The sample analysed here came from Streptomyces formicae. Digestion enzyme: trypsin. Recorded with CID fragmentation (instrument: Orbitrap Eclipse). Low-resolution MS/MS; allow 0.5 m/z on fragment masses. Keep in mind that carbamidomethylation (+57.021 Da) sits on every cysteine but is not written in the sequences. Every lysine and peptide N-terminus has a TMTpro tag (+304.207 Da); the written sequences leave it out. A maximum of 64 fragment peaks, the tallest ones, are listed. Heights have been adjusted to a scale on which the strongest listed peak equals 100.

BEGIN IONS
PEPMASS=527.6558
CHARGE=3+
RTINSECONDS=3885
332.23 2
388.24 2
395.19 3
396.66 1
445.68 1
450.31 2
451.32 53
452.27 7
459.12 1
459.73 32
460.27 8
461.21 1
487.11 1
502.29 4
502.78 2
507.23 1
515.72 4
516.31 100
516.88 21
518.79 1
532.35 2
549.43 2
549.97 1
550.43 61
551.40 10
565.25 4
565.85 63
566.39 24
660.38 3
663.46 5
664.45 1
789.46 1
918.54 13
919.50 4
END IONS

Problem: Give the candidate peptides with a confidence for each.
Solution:
  GGLQEEIVK (prob. 99%)

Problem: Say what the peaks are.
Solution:
y3 2+	332.23
b5 2+	395.19
y1	451.32
b6 2+	459.73
b7 2+	516.31
y2	550.43
y2 isotope	551.40
b8 2+	565.85
b4	660.38
y3	663.46
y3 isotope	664.45
b5	789.46
b6	918.54
b6 isotope	919.50

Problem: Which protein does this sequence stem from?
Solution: Zinc carboxypeptidase (KY5_1872c, A0A291Q522), residues 127 to 135.